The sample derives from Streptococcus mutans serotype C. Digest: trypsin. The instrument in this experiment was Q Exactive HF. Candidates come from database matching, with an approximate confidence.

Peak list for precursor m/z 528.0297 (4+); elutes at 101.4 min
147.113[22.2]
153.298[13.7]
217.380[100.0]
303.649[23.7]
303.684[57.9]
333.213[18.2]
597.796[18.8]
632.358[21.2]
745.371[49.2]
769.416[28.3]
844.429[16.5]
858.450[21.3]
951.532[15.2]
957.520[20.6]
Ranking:
- VKDVINFVDYFHALDSVK (prob. 90%)
Modifications: none
Chemical formula: C99H149N23O28
Theoretical neutral mass: 2108.0942 Da
Precursor error: -2.2 ppm
Backbone bonds with an ion: 5 of 17
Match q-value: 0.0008
Species: Streptococcus mutans
Measured neutral mass: 2108.090 Da
Order taken from the database: V1-V8, D9-F11, A13-D15, S16-V17
Peak assignments:
147.113[22.2] "y1"
153.298[13.7] "none"
217.380[100.0] "none"
303.649[23.7] "none"
303.684[57.9] "none"
333.213[18.2] "y3"
597.796[18.8] "y10^2"
632.358[21.2] "y6"
745.371[49.2] "none"
769.416[28.3] "y7"
844.429[16.5] "none"
858.450[21.3] "none"
951.532[15.2] "none"
957.520[20.6] "none"